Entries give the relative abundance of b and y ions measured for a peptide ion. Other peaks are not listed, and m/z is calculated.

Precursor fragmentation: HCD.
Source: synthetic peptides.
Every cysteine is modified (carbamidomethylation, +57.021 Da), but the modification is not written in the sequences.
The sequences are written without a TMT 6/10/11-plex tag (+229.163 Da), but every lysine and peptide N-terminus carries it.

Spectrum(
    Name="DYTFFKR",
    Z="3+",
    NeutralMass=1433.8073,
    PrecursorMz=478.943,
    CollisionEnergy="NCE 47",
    peaks={175.119: (7998, "y1"), 266.692: (200, "y2²⁺"), 340.226: (200, "y3²⁺"), 345.197: (10000, "b1"), 413.760: (700, "y4²⁺"), 464.284: (600, "y5²⁺"), 508.260: (4800, "b2"), 532.377: (200, "y2"), 545.816: (800, "y6²⁺"), 609.308: (3899, "b3"), 679.445: (200, "y3"), 756.377: (1000, "b4"), 826.514: (100, "y4"), 903.445: (300, "b5")}
)

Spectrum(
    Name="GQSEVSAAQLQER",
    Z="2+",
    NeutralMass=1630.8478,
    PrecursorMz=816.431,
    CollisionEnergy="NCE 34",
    peaks={175.119: (400, "y1"), 287.192: (100, "b1"), 415.250: (200, "b2"), 631.325: (200, "b4"), 730.393: (100, "b5"), 817.425: (10000, "b6"), 888.462: (100, "b7"), 902.469: (100, "y8"), 959.500: (100, "b8"), 1087.558: (100, "b9")}
)

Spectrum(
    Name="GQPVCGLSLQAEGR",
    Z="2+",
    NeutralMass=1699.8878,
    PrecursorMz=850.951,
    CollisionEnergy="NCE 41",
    peaks={175.119: (2900, "y1"), 232.140: (5298, "y2"), 287.192: (8501, "b1"), 361.183: (700, "y3"), 415.250: (10000, "b2"), 432.220: (1300, "y4"), 512.303: (1100, "b3"), 560.279: (800, "y5"), 611.371: (2800, "b4"), 673.363: (800, "y6"), 760.395: (1100, "y7"), 771.402: (1400, "b5"), 828.424: (2600, "b6"), 873.479: (500, "y8"), 930.500: (1400, "y9"), 941.508: (1100, "b7"), 1028.540: (1200, "b8"), 1090.531: (1400, "y10"), 1141.624: (200, "b9"), 1189.599: (600, "y11"), 1286.652: (2300, "y12"), 1414.711: (100, "y13")}
)

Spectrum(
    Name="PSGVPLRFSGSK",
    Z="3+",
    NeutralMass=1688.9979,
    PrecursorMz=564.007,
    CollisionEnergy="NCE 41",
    peaks={376.276: (2600, "y1"), 414.255: (700, "b2"), 455.769: (400, "y6²⁺"), 463.308: (1200, "y2"), 468.795: (1600, "b7²⁺"), 471.276: (4399, "b3"), 512.311: (200, "y7²⁺"), 520.329: (3101, "y3"), 560.837: (1400, "y8²⁺"), 570.345: (10000, "b4"), 585.845: (200, "b9²⁺"), 607.361: (4600, "y4"), 610.372: (400, "y9²⁺"), 638.882: (700, "y10²⁺"), 657.872: (300, "b11²⁺"), 682.398: (1200, "y11²⁺"), 754.430: (4299, "y5"), 780.482: (1200, "b6"), 910.531: (200, "y6"), 1120.668: (1200, "y8"), 1314.737: (100, "b11"), 1363.790: (600, "y11")}
)

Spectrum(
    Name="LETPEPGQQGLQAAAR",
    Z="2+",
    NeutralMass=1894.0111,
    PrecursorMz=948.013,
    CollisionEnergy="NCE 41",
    peaks={175.119: (3401, "y1"), 246.156: (600, "y2"), 317.193: (700, "y3"), 343.254: (5801, "b1"), 388.230: (1200, "y4"), 472.297: (10000, "b2"), 516.289: (700, "y5"), 548.797: (200, "y11²⁺"), 573.345: (3799, "b3"), 629.373: (400, "y6"), 670.397: (200, "b4"), 686.394: (1500, "y7"), 799.440: (4600, "b5"), 814.453: (900, "y8"), 942.512: (400, "y9"), 953.514: (500, "b7"), 999.533: (600, "y10"), 1081.573: (600, "b8"), 1096.586: (7100, "y11"), 1209.631: (200, "b9"), 1225.628: (400, "y12"), 1266.653: (200, "b10"), 1322.681: (2900, "y13"), 1423.729: (700, "y14"), 1552.771: (500, "y15")}
)